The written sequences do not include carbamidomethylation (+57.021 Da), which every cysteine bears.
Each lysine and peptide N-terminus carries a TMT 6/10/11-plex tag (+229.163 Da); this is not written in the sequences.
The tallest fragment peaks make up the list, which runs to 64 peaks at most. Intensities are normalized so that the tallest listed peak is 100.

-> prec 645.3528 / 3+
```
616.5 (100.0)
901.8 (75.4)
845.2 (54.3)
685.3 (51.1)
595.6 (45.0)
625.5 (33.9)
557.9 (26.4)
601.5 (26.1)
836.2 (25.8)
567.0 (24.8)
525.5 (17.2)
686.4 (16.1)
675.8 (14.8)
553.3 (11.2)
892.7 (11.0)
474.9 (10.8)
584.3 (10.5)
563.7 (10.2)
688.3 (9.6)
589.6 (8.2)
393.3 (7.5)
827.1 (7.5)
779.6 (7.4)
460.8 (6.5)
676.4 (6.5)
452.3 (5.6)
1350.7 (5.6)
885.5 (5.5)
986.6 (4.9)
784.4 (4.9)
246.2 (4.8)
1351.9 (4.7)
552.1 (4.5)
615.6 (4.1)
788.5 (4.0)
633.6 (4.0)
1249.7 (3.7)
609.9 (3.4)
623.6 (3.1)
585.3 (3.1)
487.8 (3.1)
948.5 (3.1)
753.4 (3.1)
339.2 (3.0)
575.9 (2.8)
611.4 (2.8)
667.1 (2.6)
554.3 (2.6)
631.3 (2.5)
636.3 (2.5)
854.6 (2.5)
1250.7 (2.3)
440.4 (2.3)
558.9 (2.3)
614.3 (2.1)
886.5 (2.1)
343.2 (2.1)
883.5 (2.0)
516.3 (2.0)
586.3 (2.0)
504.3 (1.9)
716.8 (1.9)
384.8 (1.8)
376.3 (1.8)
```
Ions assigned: y2 +IN at 246.2, y5 +PQI at 584.3, y6 +T at 685.3, y7 +V at 784.4, y8 +T at 885.5, y9 +T at 986.6, b1 +L at 343.2, b5 at 688.3, b7 +PY at 948.5, b7++ at 474.9, b8++ +T at 525.5, b9++ +T at 575.9, b10 +V at 1249.7, b10++ at 625.5, b11 +T at 1350.7, b11++ at 675.8, b13++ +PQ at 788.5, b14++ +I at 845.2, b15++ +I at 901.8, b9-H2O++ at 567.0, b10-H2O++ at 616.5, b14-H2O++ at 836.2, b15-H2O++ at 892.7, y5 M+1 at 585.3, y6 M+1 at 686.4, y8 M+1 at 886.5, b10 M+1 at 1250.7, b11 M+1 at 1351.9
Best match: LSGSNPYTTVTPQIIN, probability 0.90
Monoisotopic mass: 1933.0359 Da
Matched intensity: 69%
Cleavages seen: 10 of 15
From protein: Alpha-actinin-4 (ACTN4, O43707)
Residues: 605-620
Precursor neutral mass: 1933.037 Da
Order not shown by the fragments: S2-N5, P6-Y7, P12-Q13

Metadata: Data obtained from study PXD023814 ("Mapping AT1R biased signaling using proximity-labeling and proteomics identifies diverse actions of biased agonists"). Sampled organism(s): Homo sapiens. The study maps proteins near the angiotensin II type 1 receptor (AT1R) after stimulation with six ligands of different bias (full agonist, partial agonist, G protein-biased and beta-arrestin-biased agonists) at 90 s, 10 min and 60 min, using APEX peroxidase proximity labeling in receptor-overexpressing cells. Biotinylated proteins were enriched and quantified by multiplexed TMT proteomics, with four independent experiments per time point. The peptides come from proteins digested with trypsin. The fragments were produced by CID. Fragment masses are of low resolution, good to about 0.5 m/z.